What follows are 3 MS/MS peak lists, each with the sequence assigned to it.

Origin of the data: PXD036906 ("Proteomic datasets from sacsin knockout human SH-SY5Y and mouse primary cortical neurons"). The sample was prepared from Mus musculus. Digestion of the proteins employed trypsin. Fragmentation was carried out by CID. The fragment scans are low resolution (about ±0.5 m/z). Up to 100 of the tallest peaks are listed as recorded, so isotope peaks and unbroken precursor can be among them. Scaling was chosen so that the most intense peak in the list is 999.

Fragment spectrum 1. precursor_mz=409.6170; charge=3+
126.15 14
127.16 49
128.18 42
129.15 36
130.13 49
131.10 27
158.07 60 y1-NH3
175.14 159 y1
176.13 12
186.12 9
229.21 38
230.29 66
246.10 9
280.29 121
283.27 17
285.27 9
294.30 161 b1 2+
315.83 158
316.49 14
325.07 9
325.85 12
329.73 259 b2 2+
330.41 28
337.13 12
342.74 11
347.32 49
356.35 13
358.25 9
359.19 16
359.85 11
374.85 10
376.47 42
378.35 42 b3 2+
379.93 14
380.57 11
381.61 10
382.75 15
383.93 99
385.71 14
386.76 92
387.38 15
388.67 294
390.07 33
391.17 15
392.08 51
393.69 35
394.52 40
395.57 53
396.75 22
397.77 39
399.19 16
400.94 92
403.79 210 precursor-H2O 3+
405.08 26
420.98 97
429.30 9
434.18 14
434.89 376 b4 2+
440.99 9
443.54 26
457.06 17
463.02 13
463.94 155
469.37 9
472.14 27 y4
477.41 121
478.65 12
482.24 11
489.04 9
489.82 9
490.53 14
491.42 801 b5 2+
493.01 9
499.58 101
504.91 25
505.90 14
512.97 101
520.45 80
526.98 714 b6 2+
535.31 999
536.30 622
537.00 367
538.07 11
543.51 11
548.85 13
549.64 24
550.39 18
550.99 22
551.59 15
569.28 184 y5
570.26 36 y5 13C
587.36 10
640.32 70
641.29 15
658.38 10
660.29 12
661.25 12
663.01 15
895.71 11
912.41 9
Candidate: [TMT6plex]-K[TMT6plex]APLLAR
Conf.: very high
Calculated mass: 1225.8276 Da
Precursor error: +1.3 ppm
Protein's organism: Mus musculus

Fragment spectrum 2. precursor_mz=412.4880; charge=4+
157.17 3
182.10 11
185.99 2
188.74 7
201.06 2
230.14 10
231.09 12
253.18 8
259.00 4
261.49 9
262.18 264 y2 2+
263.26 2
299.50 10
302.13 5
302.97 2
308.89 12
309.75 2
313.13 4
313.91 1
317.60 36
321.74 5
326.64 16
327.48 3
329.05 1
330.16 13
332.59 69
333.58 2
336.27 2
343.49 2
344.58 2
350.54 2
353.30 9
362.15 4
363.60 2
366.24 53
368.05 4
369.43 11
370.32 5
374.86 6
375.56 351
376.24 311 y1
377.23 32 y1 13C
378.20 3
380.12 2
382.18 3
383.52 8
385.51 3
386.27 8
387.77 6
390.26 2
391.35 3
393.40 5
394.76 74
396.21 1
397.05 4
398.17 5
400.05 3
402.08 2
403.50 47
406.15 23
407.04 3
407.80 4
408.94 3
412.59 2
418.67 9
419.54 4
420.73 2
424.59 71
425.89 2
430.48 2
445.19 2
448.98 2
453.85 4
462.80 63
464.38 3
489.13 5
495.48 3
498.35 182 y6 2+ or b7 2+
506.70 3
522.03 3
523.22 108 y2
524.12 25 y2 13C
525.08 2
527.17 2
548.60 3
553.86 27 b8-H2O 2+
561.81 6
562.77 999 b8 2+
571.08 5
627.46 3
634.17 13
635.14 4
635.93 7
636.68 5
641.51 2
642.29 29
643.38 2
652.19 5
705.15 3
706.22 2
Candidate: [TMT6plex]-VEGHVFPEFK[TMT6plex]
Conf.: very high
Calculated mass: 1645.9234 Da
Precursor error: -0.3 ppm
Protein's organism: Mus musculus

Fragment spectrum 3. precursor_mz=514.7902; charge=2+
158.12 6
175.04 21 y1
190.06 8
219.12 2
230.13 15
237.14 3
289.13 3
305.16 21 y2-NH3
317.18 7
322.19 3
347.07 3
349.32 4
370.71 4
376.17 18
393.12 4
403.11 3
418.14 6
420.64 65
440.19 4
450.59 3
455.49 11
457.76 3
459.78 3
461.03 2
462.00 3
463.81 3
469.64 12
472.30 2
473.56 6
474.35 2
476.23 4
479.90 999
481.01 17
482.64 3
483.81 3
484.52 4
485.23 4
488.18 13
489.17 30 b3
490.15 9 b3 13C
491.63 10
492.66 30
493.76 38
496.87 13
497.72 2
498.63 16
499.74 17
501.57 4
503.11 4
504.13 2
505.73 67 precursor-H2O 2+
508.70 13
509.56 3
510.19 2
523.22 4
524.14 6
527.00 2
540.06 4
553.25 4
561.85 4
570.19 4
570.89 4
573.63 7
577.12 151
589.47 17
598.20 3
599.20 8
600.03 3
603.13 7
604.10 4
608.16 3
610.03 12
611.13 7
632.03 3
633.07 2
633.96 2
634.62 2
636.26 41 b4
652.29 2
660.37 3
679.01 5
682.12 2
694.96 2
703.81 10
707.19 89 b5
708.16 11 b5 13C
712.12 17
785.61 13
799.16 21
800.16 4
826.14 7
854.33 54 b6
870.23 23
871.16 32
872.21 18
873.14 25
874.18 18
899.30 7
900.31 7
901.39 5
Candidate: [TMT6plex]-STAFAFR
Conf.: high
Calculated mass: 1027.5654 Da
Precursor error: +0.5 ppm
Protein's organism: Mus musculus